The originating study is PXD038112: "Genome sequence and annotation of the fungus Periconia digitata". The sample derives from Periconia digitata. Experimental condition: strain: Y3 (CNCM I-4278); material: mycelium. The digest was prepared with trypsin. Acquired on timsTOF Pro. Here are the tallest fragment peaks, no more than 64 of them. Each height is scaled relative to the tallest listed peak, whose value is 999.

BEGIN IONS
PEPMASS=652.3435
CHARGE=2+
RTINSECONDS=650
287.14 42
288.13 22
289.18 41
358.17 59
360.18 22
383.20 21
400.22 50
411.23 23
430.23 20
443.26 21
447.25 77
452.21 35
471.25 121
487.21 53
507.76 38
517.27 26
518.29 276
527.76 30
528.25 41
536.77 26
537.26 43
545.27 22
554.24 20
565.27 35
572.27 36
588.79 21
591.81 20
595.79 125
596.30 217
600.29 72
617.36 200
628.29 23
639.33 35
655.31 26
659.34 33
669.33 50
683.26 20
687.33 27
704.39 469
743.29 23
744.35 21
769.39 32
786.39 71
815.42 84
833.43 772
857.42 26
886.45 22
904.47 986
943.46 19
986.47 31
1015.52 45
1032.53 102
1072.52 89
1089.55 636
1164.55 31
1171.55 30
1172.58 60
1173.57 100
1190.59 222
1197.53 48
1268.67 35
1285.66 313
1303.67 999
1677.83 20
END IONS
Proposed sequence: ITGQAESVAQTAK (99%)
Modifications: none | Molecular formula: C54H94N16O21 | Calculated mass: 1302.6779 Da | Error: -4.2 ppm | Bonds covered: 9 of 12 | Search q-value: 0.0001 | Observed mass: 1302.672 Da
Ions assigned:
m/z 287.14: TGQ internal
m/z 358.17: TGQA internal
m/z 383.20: b4-NH3
m/z 400.22: b4
m/z 430.23: y4-NH3
m/z 443.26: a5
m/z 447.25: y4
m/z 471.25: b5
m/z 507.76: y10-H2O++
m/z 518.29: y5
m/z 536.77: y11-NH3++
m/z 545.27: y11++
m/z 595.79: y12++
m/z 600.29: b6
m/z 617.36: y6
m/z 687.33: b7
m/z 704.39: y7
m/z 786.39: b8
m/z 815.42: y8-H2O
m/z 833.43: y8
m/z 857.42: b9
m/z 886.45: y9-H2O
m/z 904.47: y9
m/z 1032.53: y10
m/z 1072.52: y11-NH3
m/z 1089.55: y11
m/z 1172.58: y12-H2O
m/z 1173.57: y12-NH3
m/z 1190.59: y12
m/z 1303.67: p